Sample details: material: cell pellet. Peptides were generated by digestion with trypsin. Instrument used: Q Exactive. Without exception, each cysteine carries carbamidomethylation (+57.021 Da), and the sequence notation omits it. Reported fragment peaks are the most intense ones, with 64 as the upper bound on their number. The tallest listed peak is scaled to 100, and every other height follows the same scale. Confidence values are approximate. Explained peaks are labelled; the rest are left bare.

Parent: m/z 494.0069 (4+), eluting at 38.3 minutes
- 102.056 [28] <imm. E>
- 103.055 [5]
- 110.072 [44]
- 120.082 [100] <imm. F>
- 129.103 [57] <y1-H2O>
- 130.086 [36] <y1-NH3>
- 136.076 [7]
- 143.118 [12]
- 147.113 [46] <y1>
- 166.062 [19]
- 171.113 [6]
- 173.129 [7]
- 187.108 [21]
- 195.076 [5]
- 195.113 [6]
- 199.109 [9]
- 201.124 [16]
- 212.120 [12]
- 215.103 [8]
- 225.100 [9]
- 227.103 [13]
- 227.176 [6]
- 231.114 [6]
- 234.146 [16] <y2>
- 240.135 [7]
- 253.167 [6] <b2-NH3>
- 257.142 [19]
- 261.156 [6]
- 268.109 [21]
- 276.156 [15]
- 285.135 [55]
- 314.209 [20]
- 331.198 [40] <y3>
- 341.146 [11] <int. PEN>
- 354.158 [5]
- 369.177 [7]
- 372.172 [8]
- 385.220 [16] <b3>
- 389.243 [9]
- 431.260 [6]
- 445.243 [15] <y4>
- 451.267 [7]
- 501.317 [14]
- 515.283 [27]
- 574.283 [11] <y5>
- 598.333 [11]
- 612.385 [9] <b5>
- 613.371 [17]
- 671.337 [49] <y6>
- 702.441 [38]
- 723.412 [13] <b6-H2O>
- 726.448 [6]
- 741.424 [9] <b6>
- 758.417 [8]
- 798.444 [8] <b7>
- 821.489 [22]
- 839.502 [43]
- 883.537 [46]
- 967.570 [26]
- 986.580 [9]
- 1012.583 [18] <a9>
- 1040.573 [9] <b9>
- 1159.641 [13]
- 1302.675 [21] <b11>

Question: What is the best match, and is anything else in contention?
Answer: IRDVKEGIEFDPENPSK, probability 99%
Likely co-fragmented peptide: FHSLLLEK (2+), giving y2 276.156, b2 285.135, y3 389.243, b5 598.333, y6 702.441, y7 839.502